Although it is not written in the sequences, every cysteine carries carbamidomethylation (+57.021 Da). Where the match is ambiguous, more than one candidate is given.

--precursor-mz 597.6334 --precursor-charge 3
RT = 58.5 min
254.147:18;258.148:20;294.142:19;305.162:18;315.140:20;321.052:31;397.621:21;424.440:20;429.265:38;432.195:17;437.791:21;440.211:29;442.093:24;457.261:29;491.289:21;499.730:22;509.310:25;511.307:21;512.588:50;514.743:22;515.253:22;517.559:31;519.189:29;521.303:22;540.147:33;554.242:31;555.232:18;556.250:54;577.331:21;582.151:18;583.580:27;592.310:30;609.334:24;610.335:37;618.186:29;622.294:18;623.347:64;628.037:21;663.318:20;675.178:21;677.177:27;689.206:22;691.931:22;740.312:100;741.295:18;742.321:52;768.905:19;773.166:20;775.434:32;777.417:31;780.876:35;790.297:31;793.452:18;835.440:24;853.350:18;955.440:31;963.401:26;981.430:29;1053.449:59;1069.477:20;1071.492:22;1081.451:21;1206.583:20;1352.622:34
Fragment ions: y4 at 554.242 | y5 at 740.312 | y7^2 at 499.730 | y8 at 1069.477 | b6 at 609.334 | b8 at 793.452 | y2-H2O at 258.148 | y7-NH3 at 981.430 | y13-NH3^2 at 780.876 | b3-NH3 at 294.142 | b6-NH3 at 592.310 | b8-H2O at 775.434 | b11-H2O^2 at 610.335
What it could be:
* VNPIQGLASK[Carbamyl]WDYEK - 0.40
Measured neutral mass: 1789.878 Da

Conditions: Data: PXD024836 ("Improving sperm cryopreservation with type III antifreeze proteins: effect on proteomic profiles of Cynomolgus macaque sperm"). Sample details: organism: Macaca fascicularis; material: sperm. The digest was prepared with trypsin. The instrument in this experiment was timsTOF Pro.